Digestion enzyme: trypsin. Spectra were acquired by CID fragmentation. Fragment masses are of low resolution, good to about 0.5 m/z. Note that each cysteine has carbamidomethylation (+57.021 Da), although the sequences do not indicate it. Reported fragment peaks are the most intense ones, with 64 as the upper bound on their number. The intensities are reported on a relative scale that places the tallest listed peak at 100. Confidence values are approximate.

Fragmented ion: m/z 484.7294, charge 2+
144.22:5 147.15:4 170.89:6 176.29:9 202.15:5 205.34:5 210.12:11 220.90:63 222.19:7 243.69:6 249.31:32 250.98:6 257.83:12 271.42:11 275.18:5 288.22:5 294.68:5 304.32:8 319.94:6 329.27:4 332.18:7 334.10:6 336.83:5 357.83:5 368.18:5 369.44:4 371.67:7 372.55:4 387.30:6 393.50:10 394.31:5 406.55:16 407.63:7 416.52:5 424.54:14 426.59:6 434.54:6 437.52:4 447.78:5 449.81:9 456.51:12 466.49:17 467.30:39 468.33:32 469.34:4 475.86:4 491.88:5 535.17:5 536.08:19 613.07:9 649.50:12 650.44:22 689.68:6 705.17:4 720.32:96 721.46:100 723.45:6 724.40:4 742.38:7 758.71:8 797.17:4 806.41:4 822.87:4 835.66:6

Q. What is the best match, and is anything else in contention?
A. TFANECVK (high, 98%)

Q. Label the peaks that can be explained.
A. 147.15 y1, 249.31 b2, 406.55 y3, 649.50 y5, 720.32 y6, 723.45 b6

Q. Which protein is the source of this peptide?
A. Protease inhibitor (sti1, P61153), residues 127 to 134.

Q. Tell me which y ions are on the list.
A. y1, y3, y5 and y6.